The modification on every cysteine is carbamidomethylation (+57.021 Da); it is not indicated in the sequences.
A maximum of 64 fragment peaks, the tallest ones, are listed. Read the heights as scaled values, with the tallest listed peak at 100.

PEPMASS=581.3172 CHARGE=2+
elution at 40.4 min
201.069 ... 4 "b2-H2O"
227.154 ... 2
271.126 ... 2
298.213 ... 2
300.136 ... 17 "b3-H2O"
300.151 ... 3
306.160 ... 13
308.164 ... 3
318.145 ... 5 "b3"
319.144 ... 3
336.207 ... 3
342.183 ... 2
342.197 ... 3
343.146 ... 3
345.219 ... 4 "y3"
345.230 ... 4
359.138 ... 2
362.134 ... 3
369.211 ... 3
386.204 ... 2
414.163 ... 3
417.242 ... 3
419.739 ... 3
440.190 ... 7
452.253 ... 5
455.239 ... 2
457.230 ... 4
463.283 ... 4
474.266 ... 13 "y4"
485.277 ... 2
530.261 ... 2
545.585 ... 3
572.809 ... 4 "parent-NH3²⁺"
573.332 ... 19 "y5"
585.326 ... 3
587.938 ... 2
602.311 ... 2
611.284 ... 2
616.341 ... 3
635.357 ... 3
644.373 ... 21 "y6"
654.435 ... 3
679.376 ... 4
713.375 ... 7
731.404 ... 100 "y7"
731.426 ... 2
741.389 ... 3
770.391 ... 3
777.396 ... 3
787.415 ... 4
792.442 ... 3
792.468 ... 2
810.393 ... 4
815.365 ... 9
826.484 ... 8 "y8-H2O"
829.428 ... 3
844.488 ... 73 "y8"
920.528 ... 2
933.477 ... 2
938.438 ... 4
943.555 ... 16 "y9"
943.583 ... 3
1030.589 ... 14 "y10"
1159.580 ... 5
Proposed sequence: MSVLSAVEGLR [firm, 99%]
Chemical formula: C49H88N14O16S | Theoretical neutral mass: 1160.6223 Da | Explained intensity: 63% | Backbone bonds with an ion: 8 of 10 | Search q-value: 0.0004 | Order taken from the database: G9-R11

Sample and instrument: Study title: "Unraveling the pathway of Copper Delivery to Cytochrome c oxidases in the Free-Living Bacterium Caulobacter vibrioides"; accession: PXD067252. The sample was sourced from Caulobacter vibrioides NA1000. Washed cell pellets lysed by pressure disruption with 0.01% SDS; FASP with DTT/iodoacetamide and overnight trypsin digestion; nanoElute C18 25 cm nano-LC coupled to timsTOF Pro, DDA-PASEF, Mascot search. Experimental condition: strain: NA1000; material: whole cells. Protein cleavage by trypsin. Run on timsTOF Pro.